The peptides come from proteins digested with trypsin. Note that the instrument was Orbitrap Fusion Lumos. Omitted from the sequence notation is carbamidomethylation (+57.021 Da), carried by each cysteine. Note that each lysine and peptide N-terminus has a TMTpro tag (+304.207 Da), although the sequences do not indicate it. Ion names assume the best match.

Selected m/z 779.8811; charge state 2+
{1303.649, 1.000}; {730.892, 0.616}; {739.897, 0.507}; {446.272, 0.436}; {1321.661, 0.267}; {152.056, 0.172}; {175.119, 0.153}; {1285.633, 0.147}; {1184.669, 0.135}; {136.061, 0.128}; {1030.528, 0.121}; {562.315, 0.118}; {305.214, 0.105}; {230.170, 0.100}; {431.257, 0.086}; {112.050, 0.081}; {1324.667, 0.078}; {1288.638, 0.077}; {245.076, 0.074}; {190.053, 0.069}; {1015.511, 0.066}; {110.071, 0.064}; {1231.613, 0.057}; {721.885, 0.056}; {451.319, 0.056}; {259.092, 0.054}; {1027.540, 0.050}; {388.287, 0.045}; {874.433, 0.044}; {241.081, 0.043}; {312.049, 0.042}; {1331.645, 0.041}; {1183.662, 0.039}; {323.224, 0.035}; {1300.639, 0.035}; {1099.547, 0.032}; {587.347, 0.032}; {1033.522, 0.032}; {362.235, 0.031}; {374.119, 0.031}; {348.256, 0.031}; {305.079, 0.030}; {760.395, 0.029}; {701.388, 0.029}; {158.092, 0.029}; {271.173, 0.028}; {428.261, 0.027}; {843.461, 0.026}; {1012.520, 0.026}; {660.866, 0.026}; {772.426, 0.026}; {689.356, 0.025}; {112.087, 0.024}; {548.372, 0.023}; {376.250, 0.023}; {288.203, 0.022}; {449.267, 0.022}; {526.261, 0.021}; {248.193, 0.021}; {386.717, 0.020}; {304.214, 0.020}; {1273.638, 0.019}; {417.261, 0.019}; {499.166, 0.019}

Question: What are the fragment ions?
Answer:
112.087 → imm(R-NH3)
158.092 → y(1)-NH3+
175.119 → y(1)+
271.173 → y(2)-NH3+
288.203 → y(2)+
305.214 → intact tag
362.235 → b(1)+
428.261 → y(4)-H2O+
431.257 → b(2)-H3PO4+
446.272 → y(4)+
587.347 → b(4)-H3PO4+
689.356 → y(7)+
701.388 → b(5)-H3PO4+
730.892 → precursor-H3PO4++
760.395 → y(8)+
772.426 → b(6)-H3PO4+
843.461 → b(7)-H3PO4+
874.433 → y(9)+
1012.520 → y(11)-H2O+
1015.511 → b(9)-H3PO4+
1030.528 → y(11)+
1099.547 → y(12)-H3PO4+

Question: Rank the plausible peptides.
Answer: {"GS(ph)GVNAAGDGTIR": "secure, 99%"}